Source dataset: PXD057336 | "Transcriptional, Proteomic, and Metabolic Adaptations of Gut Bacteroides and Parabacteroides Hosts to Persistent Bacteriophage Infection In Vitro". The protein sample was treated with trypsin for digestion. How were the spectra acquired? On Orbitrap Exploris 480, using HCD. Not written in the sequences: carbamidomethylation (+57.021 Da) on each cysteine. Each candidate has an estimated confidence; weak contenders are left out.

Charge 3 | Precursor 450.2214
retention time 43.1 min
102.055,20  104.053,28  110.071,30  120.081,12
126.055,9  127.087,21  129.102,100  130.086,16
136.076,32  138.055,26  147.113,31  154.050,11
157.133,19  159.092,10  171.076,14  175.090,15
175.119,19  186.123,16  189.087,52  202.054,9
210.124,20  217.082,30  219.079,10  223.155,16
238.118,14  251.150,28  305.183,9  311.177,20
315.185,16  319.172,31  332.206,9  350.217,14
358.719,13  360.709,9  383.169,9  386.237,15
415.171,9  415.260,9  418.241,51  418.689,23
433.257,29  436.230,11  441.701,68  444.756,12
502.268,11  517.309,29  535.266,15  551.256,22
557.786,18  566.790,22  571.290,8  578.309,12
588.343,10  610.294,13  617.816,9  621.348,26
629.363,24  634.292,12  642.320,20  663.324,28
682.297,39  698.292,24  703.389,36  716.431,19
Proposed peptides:
1) SEEDGKWVVSGR - very strong
Formula: C57H89N17O21
Precursor error: +0.4 ppm
Intensity explained: 25%
Bonds covered: 8 of 11
Precursor neutral mass: 1347.642 Da
Order not shown by the fragments: S1-E2, G5-K6, S10-G11
What each peak is: 189.09 (a2), 418.24 (y4), 703.39 (y6), 319.17 (y3), 217.08 (b2), 517.31 (y5), 566.79 (y10²⁺), 102.06 (imm. E), 175.12 (y1), 557.79 (y10-H2O²⁺), 444.76 (y8²⁺), 502.27 (y9²⁺), 159.09 (imm. W)